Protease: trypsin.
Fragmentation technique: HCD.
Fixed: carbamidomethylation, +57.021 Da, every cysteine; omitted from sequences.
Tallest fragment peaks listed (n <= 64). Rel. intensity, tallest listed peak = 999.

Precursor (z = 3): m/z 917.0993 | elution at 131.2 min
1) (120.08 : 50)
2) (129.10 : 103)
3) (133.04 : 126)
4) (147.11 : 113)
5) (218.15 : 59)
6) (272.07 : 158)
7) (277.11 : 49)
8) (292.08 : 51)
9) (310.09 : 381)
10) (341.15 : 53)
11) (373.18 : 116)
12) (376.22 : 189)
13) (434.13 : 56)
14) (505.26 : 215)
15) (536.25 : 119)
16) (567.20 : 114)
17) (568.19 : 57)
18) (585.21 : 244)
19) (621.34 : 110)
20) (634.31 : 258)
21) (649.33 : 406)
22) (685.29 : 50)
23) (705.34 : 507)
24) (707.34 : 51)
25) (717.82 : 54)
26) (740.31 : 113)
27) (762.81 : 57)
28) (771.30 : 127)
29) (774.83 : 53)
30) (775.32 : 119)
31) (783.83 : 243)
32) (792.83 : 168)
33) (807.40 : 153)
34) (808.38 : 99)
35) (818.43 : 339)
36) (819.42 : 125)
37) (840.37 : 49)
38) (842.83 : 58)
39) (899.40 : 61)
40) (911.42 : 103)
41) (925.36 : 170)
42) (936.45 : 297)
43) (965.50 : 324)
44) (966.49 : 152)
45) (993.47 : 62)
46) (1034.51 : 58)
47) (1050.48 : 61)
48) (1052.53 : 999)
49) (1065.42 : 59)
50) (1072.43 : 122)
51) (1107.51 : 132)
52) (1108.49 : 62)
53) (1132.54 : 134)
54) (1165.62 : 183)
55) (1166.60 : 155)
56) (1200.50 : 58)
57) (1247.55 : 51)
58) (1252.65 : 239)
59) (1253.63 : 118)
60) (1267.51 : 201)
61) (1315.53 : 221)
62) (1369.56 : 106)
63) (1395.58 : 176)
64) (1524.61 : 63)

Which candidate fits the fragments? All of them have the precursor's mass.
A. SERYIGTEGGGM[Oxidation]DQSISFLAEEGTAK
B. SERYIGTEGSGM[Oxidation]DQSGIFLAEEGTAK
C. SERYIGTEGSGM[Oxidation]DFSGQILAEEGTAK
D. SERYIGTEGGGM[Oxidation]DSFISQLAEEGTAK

Select A (SERYIGTEGGGM[Oxidation]DQSISFLAEEGTAK). Matched fragment ions of the b and y series: 22 for A, 15 for B, 14 for C and 17 for D.

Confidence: secure
Assignments:
* 120.08 = imm. F
* 129.10 = y1-H2O
* 147.11 = y1
* 218.15 = y2
* 373.18 = b3
* 376.22 = y4
* 505.26 = y5
* 536.25 = b4
* 621.34 = a5
* 634.31 = y6
* 649.33 = b5
* 685.29 = b13 2+
* 705.34 = y7
* 740.31 = b14-H2O 2+
* 783.83 = b15-H2O 2+
* 792.83 = b15 2+
* 807.40 = b7
* 818.43 = y8
* 840.37 = b16-H2O 2+
* 911.42 = p-NH3 3+
* 936.45 = b8
* 965.50 = y9
* 993.47 = b9
* 1034.51 = y10-H2O
* 1050.48 = b10
* 1052.53 = y10
* 1107.51 = b11
* 1165.62 = y11
* 1252.65 = y12
* 1369.56 = b13